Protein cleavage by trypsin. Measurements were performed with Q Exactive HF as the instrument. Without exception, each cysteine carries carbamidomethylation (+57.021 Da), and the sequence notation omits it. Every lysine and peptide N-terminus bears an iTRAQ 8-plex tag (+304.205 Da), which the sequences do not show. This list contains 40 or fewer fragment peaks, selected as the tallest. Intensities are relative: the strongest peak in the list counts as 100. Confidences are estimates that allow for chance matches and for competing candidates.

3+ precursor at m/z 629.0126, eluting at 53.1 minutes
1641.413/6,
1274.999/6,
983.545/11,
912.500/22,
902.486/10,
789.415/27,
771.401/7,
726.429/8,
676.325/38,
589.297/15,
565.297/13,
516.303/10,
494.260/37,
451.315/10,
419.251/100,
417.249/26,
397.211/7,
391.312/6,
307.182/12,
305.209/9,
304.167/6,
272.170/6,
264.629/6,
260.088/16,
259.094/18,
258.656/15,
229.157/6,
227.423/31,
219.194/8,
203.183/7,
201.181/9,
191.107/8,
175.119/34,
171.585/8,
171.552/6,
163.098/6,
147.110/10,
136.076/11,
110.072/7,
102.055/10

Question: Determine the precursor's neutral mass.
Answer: 1884.016 Da = 3 × (m/z − 1.00728).

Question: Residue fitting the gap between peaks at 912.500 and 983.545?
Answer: Here the gap is 71.045, a match for alanine (A) with its residue mass of 71.037.

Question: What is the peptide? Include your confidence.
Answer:
1) NPPLADALLSGDLER [99%]

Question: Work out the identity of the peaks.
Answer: b1 (419.251); y6 (676.325); internal PPLAD (494.260); y1 (175.119); y7 (789.415); y3 (417.249); b6 (912.500); internal SGD (260.088); y5 (589.297); internal PPLADA (565.297); b7 (983.545); y8 (902.486); b2 (516.303); imm E (102.055); internal PLAD (397.211); y7-H2O (771.401); y2 (304.167)

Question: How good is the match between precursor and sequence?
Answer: The mass error is -5.3 ppm, as the calculated m/z is 629.0159.

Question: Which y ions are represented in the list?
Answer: y1, y2, y3, y5, y6, y7 and y8.

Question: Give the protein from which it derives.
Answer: DNA damage inducible 1 homolog 2 (LOC102173489, A0A8C2Y1C7), residues 156 to 170; number of other genes with the same peptide: 1.